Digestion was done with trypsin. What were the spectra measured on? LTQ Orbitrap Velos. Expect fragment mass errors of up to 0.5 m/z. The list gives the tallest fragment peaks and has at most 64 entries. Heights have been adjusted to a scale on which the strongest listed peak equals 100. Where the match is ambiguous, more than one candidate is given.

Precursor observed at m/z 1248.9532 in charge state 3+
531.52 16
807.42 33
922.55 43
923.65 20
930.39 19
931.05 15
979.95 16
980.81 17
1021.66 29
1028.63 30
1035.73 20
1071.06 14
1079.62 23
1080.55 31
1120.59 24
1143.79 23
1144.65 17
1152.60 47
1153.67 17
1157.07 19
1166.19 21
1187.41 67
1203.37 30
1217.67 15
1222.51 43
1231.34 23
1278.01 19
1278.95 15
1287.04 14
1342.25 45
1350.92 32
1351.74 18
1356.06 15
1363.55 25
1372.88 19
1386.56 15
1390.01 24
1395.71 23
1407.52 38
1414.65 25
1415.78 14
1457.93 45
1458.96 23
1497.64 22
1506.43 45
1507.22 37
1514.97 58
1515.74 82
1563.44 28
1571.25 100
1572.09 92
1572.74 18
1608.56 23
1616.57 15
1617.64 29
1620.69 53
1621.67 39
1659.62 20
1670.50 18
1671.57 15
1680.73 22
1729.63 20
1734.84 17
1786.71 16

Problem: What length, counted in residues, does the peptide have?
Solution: The peptide has 32 residues.

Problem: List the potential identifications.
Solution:
#1 YLEVVLNTLQQASQAQVDKSDFDMVDYLNELR (confidence 99%)

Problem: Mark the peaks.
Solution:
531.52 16 none
807.42 33 y6
922.55 43 y7
923.65 20 y7 isotope
930.39 19 y15 2+
931.05 15 none
979.95 16 y16 2+
980.81 17 none
1021.66 29 y8
1028.63 30 b9-NH3
1035.73 20 none
1071.06 14 none
1079.62 23 y18 2+
1080.55 31 none
1120.59 24 none
1143.79 23 y19 2+
1144.65 17 none
1152.60 47 y9
1153.67 17 y9 isotope
1157.07 19 b21-H2O 2+ or y30 3+
1166.19 21 b21 2+
1187.41 67 y20 2+
1203.37 30 none
1217.67 15 none
1222.51 43 y21 2+
1231.34 23 none
1278.01 19 none
1278.95 15 none
1287.04 14 y22 2+
1342.25 45 none
1350.92 32 y23 2+
1351.74 18 none
1356.06 15 none
1363.55 25 none
1372.88 19 b12
1386.56 15 none
1390.01 24 none
1395.71 23 none
1407.52 38 y24 2+
1414.65 25 y11
1415.78 14 y11 isotope
1457.93 45 y25 2+
1458.96 23 none
1497.64 22 none
1506.43 45 none
1507.22 37 none
1514.97 58 y26 2+
1515.74 82 none
1563.44 28 none
1571.25 100 y27 2+
1572.09 92 none
1572.74 18 none
1608.56 23 none
1616.57 15 none
1617.64 29 none
1620.69 53 y28 2+
1621.67 39 none
1659.62 20 none
1670.50 18 y29 2+
1671.57 15 none
1680.73 22 none
1729.63 20 b30 2+
1734.84 17 y30 2+
1786.71 16 none

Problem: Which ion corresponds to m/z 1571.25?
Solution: At m/z 1571.25: y27 2+, corresponding to the last 27 residues (LNTLQQASQAQVDKSDFDMVDYLNELR), charge 2+.